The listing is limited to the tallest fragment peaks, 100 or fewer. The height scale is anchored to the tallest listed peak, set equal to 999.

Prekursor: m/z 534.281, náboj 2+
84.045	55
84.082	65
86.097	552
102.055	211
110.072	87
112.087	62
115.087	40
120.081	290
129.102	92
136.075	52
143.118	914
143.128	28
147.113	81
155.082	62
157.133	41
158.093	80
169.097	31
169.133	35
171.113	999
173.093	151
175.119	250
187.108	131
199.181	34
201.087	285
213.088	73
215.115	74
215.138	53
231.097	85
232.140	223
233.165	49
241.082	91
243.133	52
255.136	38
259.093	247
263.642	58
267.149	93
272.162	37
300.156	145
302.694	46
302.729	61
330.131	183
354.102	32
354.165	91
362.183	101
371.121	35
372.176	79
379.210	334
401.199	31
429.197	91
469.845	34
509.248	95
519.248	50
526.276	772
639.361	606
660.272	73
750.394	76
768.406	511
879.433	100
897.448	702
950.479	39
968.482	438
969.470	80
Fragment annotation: y1 at 175.119; y2 at 232.140; y3 at 379.210; y4 at 526.276; y4 2+ at 263.642; y5 at 639.361; y6 at 768.406; y7 at 897.448; y8 at 968.482; b2 at 171.113; b3 at 300.156; b4 at 429.197; y1-NH3 at 158.093; y2-NH3 at 215.115; y3-NH3 at 362.183; y4-NH3 at 509.248; y6-H2O at 750.394; y7-H2O at 879.433; y8-H2O at 950.479; a2 at 143.118; a3 at 272.162; internal AE-CO at 173.093; internal AE at 201.087; internal EI-CO at 215.138; internal EE-CO at 231.097; internal EE-H2O at 241.082; internal EI at 243.133; internal EE at 259.093; internal AEE at 330.131; internal EEI-H2O at 354.165; internal EEI at 372.176; internal EEIF at 519.248; immonium E-H2O at 84.045; immonium L/I at 86.097; immonium E at 102.055; immonium R-NH3 at 112.087; immonium F at 120.081
Potential peptides:
1. VAEEIFFGR (99%)
Formula: C50H74N12O14
Matched intensity: 87%
Species: Caenorhabditis elegans
Precursor neutral mass: 1066.547 Da
Order not shown by the fragments: none

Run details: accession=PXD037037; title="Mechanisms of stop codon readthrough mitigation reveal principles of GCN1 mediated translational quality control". Organisms in this study: Caenorhabditis elegans and Homo sapiens. Enzyme: trypsin. Tandem mass spectra were obtained on Q Exactive HF by means of HCD fragmentation.